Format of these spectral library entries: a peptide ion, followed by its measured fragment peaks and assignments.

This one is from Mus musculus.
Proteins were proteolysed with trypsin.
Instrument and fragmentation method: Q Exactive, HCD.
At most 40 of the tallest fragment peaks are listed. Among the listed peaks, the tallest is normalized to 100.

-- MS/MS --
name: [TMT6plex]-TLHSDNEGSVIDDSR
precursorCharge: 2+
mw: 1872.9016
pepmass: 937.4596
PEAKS
110.072 8.9% <imm. H>
158.093 11.0% <y1-NH3>
158.118 14.8%
173.150 2.8%
175.119 16.4% <y1>
175.157 6.4%
176.160 8.1%
188.129 3.1%
188.160 3.4%
230.171 48.6% <cleaved tag>
262.151 100.0% <y2>
287.192 8.2%
303.223 10.8% <a1>
313.208 2.9%
331.218 35.4% <b1>
376.276 9.9%
377.178 19.8% <y3>
416.308 3.5% <a2>
426.291 2.9% <b2-H2O>
444.303 19.4% <b2>
447.314 7.1%
553.366 5.6% <a3>
558.347 3.4%
576.779 7.3% <b9-H2O++>
581.362 13.3% <b3>
702.278 3.2%
779.380 3.0%
783.418 10.5% <b5>
794.652 4.9%
815.446 7.1%
817.323 2.9%
838.011 3.7%
848.413 6.6% <y8>
876.502 3.4%
880.908 6.7%
881.407 9.9%
889.912 22.4%
898.458 2.9%
1091.500 12.2% <y10>
1293.559 3.8% <y12>
Posterior probability: 99%

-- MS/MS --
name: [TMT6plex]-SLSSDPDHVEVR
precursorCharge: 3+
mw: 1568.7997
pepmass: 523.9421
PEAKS
110.072 100.0% <imm. H>
114.092 7.8%
116.071 8.9%
158.093 15.4% <y1-NH3>
158.118 40.3%
175.119 52.5% <y1>
185.093 7.4% <int(DP-CO)>
186.076 20.9%
188.128 19.8%
195.077 9.7%
209.140 13.2% <int(HV-CO)>
213.087 9.1% <int(DP)>
230.171 50.5% <cleaved tag>
237.135 15.4% <int(HV)>
253.093 10.4% <int(DH)>
257.161 8.9% <y2-NH3>
274.188 79.5% <y2>
289.207 7.6% <a1>
317.203 26.8% <b1>
320.183 28.0% <y5++>
332.135 9.3%
350.146 10.2% <int(PDH)>
373.197 7.7%
375.250 8.3%
376.276 13.0%
377.696 7.8% <y6++>
402.293 7.5% <a2>
403.231 28.6% <y3>
417.218 8.6% <y7-H2O++>
430.287 21.6% <b2>
474.318 11.6%
502.299 37.9% <y4>
517.319 12.2% <b3>
586.340 8.3% <b4-H2O>
604.353 9.2% <b4>
639.358 34.2% <y5>
719.378 65.2% <b5>
754.384 7.9% <y6>
892.499 15.1%
931.459 13.1% <b7>
Posterior probability: 99%

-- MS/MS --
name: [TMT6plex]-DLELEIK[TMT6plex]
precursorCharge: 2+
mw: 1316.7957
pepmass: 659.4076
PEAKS
110.072 15.0%
120.081 10.3%
146.060 18.2%
173.150 7.1%
174.055 29.4%
175.119 18.5%
176.160 9.2%
186.153 9.0%
188.160 13.7%
230.171 89.8% <cleaved tag>
243.134 9.8% <int(LE)>
248.181 8.0%
273.213 22.6%
345.198 100.0% <b1>
376.276 10.0% <y1>
390.292 43.6%
425.263 24.5%
430.287 21.3% <a2>
458.282 29.8% <b2>
464.272 11.3%
489.361 55.3% <y2>
535.308 13.5%
559.330 17.3% <a3>
577.356 16.3%
587.325 81.2% <b3>
591.373 7.7%
618.404 27.6% <y3>
648.392 17.4%
672.415 6.5% <a4>
700.408 33.5% <b4>
731.487 28.3% <y4>
801.455 6.4% <a5>
829.452 55.2% <b5>
860.528 7.0% <y5>
928.521 12.2%
973.615 14.6% <y6>
1088.644 6.4%
1159.682 9.1%
1160.679 17.9%
1161.681 19.3%
Posterior probability: 99%

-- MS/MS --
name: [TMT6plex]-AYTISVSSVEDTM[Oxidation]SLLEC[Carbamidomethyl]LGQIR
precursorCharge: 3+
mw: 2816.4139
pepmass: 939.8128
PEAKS
136.076 10.6% <imm. Y>
158.093 15.4% <y1-NH3>
159.113 22.3% <int(SV-CO)>
175.119 100.0% <y1>
186.088 10.9% <int(GQ)>
187.108 13.6% <int(SV)>
227.066 8.9%
230.171 19.5% <cleaved tag>
246.127 9.9%
256.129 19.1%
271.177 12.4% <y2-NH3>
288.203 55.6% <y2>
301.208 16.6% <b1>
310.104 8.7%
318.112 8.8%
328.114 11.3%
374.216 36.3%
416.262 27.0% <y3>
423.750 29.8%
464.272 25.2% <b2>
473.284 88.9% <y4>
547.309 11.4% <b3-H2O>
565.319 53.0% <b3>
586.368 25.3% <y5>
660.392 11.3% <b4-H2O>
678.403 44.8% <b4>
746.398 36.0% <y6>
747.425 64.3% <b5-H2O>
765.435 38.5% <b5>
846.493 24.0% <b6-H2O>
864.504 17.4% <b6>
875.442 42.0% <y7>
933.528 10.2% <b7-H2O>
941.482 14.7%
951.535 18.5% <b7>
988.526 26.3% <y8>
1002.544 10.8%
1020.558 26.0% <b8-H2O>
1119.627 12.7% <b9-H2O>
1188.642 8.9% <y10>
Posterior probability: 99%

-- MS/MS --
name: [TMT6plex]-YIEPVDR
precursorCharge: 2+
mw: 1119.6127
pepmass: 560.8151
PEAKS
102.055 5.0% <imm. E>
110.072 7.9%
112.087 7.5% <imm. R-NH3>
115.087 4.4%
116.071 9.4%
136.076 4.0% <imm. Y>
157.108 4.3% <y1-H2O>
158.056 7.1%
158.093 13.2% <y1-NH3>
169.134 6.9% <int(PV-CO)>
175.119 100.0% <y1>
176.160 4.2%
188.160 7.1%
197.129 8.0% <int(PV)>
212.103 5.2%
230.114 4.8%
230.171 63.7% <cleaved tag>
273.119 9.0% <y2-NH3>
312.156 8.4% <int(PVD)>
365.239 15.3% <a1>
376.276 6.9%
393.234 37.8% <b1>
426.234 5.4%
433.297 4.6%
469.241 12.2% <y4-NH3>
478.324 6.9% <a2>
486.268 43.4% <y4>
506.319 25.5% <b2>
607.366 7.2% <a3>
635.361 54.7% <b3>
728.395 8.0% <y6>
732.412 5.7% <b4>
803.488 4.6% <a5>
831.481 4.5% <b5>
891.455 6.1%
946.512 7.7% <b6>
948.479 4.1%
962.490 5.7%
963.494 16.2%
965.499 13.7%
Posterior probability: 99%